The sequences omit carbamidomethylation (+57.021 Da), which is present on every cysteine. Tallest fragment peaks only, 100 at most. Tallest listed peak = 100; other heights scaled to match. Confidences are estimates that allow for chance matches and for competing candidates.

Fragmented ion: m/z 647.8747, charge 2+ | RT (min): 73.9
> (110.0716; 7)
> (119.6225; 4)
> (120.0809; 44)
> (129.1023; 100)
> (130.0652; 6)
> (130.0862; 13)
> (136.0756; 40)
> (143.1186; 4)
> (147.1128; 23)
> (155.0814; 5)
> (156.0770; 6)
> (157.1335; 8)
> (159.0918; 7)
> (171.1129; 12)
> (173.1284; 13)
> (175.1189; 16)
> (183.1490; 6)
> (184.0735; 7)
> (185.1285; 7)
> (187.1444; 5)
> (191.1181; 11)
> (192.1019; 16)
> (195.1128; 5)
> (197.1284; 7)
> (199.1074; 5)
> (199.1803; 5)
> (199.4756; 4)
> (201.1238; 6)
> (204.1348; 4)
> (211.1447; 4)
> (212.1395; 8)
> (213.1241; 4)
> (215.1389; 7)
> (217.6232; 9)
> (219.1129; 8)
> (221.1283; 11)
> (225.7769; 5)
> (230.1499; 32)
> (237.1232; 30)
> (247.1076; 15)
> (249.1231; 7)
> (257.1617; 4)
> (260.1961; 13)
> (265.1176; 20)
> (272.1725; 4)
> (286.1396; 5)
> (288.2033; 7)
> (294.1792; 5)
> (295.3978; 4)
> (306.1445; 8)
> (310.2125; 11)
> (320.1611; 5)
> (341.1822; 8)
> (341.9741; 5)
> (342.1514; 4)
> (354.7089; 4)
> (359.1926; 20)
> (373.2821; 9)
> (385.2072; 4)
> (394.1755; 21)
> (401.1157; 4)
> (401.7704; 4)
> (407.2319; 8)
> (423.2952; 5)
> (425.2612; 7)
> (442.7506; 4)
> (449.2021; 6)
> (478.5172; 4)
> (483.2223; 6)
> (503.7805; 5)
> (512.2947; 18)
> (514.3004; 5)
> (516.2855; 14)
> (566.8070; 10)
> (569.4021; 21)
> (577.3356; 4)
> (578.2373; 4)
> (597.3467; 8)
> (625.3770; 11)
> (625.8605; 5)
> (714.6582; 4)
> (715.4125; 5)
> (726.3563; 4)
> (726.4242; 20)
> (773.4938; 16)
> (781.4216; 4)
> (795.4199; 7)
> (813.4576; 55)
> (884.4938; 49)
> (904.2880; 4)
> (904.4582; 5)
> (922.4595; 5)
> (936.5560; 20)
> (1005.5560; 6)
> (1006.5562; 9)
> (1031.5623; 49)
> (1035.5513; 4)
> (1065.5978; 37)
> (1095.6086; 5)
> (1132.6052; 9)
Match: TKEYGFPVIIK - 0.99
Mods: none
Elemental formula: C63H99N13O16
Calculated mass: 1293.7333 Da
Intensity explained: 38%
Protein: Pyruvate carboxylase (A0A0F7SPN6)
Protein's organism: Phaffia rhodozyma
Order taken from the database: G5-F6, P7-V8
Ion assignments: 120.08 imm F, 129.10 y1-H2O, 130.09 y1-NH3, 136.08 imm Y, 147.11 y1, 212.14 b2-H2O, 213.12 b2-NH3, 230.15 b2, 260.20 y2, 310.21 int(PVI), 341.18 b3-H2O, 359.19 b3, 373.28 y3, 423.30 int(PVII), 569.40 y5, 597.35 y10++, 773.49 y7, 904.46 b8-H2O, 922.46 b8, 936.56 y8, 1035.55 b9, 1065.60 y9

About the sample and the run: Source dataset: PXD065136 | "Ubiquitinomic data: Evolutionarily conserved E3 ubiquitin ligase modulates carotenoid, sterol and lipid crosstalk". The biological material was derived from Phaffia rhodozyma. Experimental condition: strain: CBS 6938; genotype: wild type; material: cells; time: 12 h culture; extract: K-ε-GG ubiquitin remnant peptide enrichment. The proteins had been digested by trypsin. The fragmentation method was HCD, and the measurements were made on Q Exactive HF-X.